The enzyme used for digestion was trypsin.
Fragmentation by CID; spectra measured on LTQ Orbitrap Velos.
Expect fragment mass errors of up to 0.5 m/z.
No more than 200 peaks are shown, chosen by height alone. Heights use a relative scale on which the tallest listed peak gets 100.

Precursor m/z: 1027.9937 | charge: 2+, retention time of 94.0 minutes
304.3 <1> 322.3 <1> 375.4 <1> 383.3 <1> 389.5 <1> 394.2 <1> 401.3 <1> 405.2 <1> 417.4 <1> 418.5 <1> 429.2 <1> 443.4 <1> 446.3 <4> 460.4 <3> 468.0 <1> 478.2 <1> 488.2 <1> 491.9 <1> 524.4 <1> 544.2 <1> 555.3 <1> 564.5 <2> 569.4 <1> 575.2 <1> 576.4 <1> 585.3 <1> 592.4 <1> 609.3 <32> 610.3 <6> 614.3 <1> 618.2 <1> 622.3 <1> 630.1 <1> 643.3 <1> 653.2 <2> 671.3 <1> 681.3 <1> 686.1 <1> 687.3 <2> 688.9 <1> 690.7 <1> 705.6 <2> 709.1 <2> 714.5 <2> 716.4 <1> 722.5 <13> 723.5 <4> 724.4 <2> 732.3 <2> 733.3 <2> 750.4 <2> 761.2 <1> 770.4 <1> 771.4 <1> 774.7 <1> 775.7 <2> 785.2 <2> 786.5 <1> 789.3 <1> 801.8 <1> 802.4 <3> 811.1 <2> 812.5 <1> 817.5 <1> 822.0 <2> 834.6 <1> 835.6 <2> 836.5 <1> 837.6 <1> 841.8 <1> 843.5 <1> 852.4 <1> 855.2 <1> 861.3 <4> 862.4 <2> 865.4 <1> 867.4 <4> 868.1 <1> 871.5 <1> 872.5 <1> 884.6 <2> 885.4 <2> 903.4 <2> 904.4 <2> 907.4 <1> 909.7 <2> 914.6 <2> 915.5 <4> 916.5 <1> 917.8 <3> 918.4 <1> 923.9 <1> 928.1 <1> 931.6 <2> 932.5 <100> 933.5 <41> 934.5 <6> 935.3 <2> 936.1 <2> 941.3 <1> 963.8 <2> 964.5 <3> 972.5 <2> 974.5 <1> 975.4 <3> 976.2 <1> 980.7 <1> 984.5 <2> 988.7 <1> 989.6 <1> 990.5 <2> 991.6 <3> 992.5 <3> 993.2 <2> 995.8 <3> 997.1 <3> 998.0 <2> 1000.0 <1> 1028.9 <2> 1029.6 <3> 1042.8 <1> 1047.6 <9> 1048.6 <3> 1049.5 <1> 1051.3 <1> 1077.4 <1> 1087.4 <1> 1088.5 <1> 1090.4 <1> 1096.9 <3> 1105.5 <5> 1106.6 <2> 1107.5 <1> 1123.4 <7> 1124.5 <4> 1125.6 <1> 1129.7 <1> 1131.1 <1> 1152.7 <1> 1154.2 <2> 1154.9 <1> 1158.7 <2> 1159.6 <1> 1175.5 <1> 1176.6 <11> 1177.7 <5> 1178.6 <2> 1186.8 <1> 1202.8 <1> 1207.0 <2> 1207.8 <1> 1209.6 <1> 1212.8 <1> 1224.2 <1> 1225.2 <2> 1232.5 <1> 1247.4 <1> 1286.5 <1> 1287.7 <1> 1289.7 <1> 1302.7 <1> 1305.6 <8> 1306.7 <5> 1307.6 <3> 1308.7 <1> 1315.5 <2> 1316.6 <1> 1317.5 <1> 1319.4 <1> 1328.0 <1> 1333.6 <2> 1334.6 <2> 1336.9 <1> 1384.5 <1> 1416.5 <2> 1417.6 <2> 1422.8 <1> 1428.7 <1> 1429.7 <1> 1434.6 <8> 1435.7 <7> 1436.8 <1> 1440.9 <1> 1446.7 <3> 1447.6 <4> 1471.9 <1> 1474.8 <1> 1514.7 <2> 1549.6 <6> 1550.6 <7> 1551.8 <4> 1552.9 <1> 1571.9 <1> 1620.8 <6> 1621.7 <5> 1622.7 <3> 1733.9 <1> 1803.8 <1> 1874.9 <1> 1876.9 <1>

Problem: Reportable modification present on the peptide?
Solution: Yes; a heavy SILAC label on R17.

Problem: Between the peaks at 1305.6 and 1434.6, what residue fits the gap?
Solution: The step is 129.0; glutamate (E) has residue mass 129.0 and matches it.

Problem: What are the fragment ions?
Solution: [(932.5, "y7"), (933.5, "y7 isotope"), (609.3, "y4"), (722.5, "y5"), (1176.6, "y9"), (1047.6, "y8"), (1434.6, "y11"), (1305.6, "y10"), (1550.6, "y12 isotope"), (1123.4, "b10"), (1435.7, "y11 isotope"), (610.3, "y4 isotope"), (1620.8, "y13"), (1549.6, "y12"), (1105.5, "b10-H2O"), (1621.7, "y13 isotope"), (1177.7, "y9 isotope"), (1306.7, "y10 isotope"), (446.3, "y3"), (723.5, "y5 isotope"), (861.3, "b8-H2O"), (1124.5, "b10 isotope"), (867.4, "y14++"), (915.5, "y7-NH3"), (1447.6, "b13 isotope"), (1446.7, "b13"), (1048.6, "y8 isotope"), (1315.5, "b12-H2O"), (750.4, "b7"), (1333.6, "b12"), (732.3, "b7-H2O"), (653.2, "y10++"), (835.6, "y6"), (1106.6, "b10-H2O isotope"), (1334.6, "b12 isotope"), (862.4, "b8-H2O isotope"), (836.5, "y6 isotope"), (1316.6, "b12-H2O isotope"), (916.5, "y7-NH3 isotope")]

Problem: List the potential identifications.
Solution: GYTLADEEEDPLIYQHR[+6.0201]
Probability correct: 0.99
Lower-ranked matches: none close

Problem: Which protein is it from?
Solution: Serine/threonine-protein kinase mTOR (MTOR, P42345), residues 1219 to 1235.

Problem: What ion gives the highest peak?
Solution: At m/z 932.5 the ion is y7, which denotes the last 7 residues (PLIYQHR), charge 1+.